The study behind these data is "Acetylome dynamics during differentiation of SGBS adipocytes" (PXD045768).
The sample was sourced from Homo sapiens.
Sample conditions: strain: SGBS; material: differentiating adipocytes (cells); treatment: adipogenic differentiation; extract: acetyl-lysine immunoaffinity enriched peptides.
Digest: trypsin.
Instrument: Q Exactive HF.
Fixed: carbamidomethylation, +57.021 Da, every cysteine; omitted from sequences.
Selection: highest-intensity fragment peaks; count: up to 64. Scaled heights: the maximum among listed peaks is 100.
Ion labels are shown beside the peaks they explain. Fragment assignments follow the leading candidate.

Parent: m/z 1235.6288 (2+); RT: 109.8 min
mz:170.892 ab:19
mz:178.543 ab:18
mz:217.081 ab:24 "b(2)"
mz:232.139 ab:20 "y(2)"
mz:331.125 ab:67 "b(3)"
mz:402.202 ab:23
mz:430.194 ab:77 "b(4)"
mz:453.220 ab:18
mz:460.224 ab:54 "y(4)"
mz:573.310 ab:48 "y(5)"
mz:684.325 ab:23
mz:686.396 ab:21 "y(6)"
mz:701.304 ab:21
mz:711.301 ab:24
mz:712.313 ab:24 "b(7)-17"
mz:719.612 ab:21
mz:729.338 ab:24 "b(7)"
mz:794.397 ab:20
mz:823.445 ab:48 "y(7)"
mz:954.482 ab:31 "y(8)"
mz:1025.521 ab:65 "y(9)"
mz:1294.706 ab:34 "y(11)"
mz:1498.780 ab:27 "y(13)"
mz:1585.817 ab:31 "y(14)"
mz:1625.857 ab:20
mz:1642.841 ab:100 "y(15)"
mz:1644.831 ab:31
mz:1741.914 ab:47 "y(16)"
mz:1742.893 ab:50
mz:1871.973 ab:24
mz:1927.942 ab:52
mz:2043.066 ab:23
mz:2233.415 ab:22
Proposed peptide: SENVLGEVGSGFK(ac)VAMHILNNGR, 0.99
Theoretical neutral mass: 2469.2434 Da
Precursor error: -0.2 ppm
Explained intensity: 64%
Backbone bonds with an ion: 15 of 22
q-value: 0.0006
Source protein: Very long-chain specific acyl-CoA dehydrogenase, mitochondrial (ACADVL, P49748)
Protein positions: 319-341
Species: Homo sapiens
Specificity: one end was not made by the enzyme
Order taken from the database: S1-E2, L5-E7, G11-F12, K13-V14, G22-R23